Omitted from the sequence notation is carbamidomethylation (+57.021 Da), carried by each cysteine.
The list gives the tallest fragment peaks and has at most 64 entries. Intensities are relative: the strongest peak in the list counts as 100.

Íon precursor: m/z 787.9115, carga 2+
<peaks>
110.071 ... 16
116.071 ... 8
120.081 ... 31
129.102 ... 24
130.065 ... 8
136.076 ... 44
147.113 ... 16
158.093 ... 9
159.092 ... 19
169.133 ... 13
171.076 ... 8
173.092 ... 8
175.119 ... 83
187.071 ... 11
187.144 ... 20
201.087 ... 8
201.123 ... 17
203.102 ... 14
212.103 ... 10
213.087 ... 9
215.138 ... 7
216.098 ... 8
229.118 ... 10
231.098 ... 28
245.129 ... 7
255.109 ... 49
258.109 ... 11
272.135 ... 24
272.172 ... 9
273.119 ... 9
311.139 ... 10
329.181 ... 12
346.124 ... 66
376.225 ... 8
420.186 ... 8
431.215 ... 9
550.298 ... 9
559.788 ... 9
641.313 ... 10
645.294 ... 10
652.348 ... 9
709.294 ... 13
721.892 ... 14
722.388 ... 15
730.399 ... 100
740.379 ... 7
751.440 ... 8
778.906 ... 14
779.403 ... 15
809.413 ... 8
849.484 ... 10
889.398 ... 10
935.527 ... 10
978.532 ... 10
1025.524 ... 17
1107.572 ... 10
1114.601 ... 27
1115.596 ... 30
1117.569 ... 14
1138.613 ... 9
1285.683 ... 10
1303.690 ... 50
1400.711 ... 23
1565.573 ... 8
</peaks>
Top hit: DRPVEESLVLFDR [high]
Molecular formula: C69H111N19O23 | Monoisotopic mass: 1573.8100 Da | Bond coverage: 9 of 12 | Observed mass: 1573.808 Da | Order not shown by the fragments: P3-V4, S7-V9
Annotation: 120.081: imm(F) | 158.093: y1-17 | 175.119: y1 | 201.123: SL internal | 229.118: VE internal | 255.109: b2-17 | 272.135: b2 | 273.119: y2-17 | 346.124: EES internal | 420.186: y3-17 | 550.298: y4 | 652.348: y11^2 | 721.892: y12-17^2 | 722.388: y12-17^2 M+1 | 730.399: y12^2 | 778.906: precursor-18^2 | 779.403: precursor-17^2 | 849.484: y7 | 978.532: y8 | 1025.524: b9 | 1107.572: y9 | 1138.613: b10 | 1285.683: b11 | 1303.690: y11 | 1400.711: b12

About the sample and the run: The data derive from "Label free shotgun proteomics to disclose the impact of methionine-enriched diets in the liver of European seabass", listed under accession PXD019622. Derived from Dicentrarchus labrax. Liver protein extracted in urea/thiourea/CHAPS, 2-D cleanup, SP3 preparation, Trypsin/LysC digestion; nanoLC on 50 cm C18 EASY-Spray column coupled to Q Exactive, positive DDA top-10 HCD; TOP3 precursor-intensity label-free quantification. Sample conditions: material: liver; time: 85 days of feeding. Proteins were subjected to digestion with trypsin. Acquired on Q Exactive.